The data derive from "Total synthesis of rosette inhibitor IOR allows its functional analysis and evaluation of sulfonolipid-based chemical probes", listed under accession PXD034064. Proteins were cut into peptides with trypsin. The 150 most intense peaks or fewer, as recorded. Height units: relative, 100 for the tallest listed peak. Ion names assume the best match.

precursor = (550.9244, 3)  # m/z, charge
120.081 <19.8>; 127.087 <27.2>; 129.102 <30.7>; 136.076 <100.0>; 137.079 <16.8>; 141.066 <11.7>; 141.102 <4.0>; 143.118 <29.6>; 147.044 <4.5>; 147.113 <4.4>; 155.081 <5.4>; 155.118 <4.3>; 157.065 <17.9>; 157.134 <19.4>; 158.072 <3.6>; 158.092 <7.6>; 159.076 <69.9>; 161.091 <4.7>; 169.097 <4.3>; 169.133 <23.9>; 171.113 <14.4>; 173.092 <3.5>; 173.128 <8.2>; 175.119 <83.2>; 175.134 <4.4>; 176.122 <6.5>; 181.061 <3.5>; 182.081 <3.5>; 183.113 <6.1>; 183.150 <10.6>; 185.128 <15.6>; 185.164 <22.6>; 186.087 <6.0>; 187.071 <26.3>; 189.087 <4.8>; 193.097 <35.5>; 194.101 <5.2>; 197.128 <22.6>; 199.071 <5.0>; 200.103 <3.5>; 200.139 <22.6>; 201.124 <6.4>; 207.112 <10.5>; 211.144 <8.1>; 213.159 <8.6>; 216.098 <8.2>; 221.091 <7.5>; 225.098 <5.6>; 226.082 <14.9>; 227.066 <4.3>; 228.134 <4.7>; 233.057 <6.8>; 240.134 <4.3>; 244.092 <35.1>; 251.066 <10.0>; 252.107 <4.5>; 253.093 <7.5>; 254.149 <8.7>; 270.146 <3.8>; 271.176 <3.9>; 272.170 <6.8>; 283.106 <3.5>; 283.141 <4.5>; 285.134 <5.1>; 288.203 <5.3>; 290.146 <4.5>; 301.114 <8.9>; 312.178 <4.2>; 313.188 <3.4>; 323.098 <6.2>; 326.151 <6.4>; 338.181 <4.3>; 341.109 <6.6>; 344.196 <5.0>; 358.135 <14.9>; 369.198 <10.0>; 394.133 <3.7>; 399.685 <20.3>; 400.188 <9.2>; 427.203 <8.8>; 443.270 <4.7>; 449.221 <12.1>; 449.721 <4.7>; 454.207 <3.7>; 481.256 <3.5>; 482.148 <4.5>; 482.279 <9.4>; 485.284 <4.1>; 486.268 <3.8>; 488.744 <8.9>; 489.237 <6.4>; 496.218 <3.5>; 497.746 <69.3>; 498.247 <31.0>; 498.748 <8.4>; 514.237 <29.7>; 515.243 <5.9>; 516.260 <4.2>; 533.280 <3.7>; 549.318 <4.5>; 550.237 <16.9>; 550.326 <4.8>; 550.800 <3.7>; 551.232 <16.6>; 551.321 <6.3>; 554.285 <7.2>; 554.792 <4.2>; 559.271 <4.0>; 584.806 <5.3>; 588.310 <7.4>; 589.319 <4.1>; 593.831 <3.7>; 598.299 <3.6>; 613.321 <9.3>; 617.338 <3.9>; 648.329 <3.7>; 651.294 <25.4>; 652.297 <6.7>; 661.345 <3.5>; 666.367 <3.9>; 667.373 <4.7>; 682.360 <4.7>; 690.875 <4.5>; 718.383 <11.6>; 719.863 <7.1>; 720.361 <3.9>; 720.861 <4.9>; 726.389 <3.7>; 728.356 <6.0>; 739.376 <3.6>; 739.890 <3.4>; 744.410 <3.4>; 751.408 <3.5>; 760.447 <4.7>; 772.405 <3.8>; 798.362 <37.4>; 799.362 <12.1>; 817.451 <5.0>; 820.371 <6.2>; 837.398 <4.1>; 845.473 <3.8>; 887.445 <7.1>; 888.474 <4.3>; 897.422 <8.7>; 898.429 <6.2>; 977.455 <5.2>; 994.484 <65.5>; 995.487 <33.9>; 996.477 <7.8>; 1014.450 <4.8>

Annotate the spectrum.
175.119 y1, 159.076 a2, 497.746 y8²⁺, 994.484 y8, 798.362 y6, 995.487 y8 iso1, 498.247 y8²⁺ iso1, 514.237 y4, 187.071 b2, 651.294 y5, 399.685 y6²⁺, 120.081 imm F, 358.135 internal NEN, 799.362 y6 iso1, 449.221 y7²⁺, 400.188 y6²⁺ iso1, 488.744 y8-H2O²⁺, 301.114 b3, 427.203 y3, 897.422 y7, 498.748 y8²⁺ iso2, 158.092 y1-NH3, 554.285 y9²⁺, 652.297 y5 iso1, 176.122 y1 iso1, 489.237 y8-NH3²⁺, 326.151 y5²⁺, 898.429 y7 iso1, 515.243 y4 iso1, 977.455 y8-NH3, 344.196 internal PVF, 449.721 y7²⁺ iso1, 290.146 y2, 554.792 y9²⁺ iso1, 481.256 internal PVFH, 283.106 b3-H2O

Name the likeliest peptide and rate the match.
DANENIPVFHSHDR (99%)

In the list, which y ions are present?
y1, y2, y3, y4, y5, y6, y7, y8 and y9.

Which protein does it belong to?
Acyl-CoA dehydrogenase (PTSG_03142, F2U4C8, Salpingoeca rosetta), residues 87 to 100.

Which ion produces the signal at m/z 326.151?
The signal at m/z 326.151 corresponds to y5²⁺, namely the last 5 residues (HSHDR), charge 2+.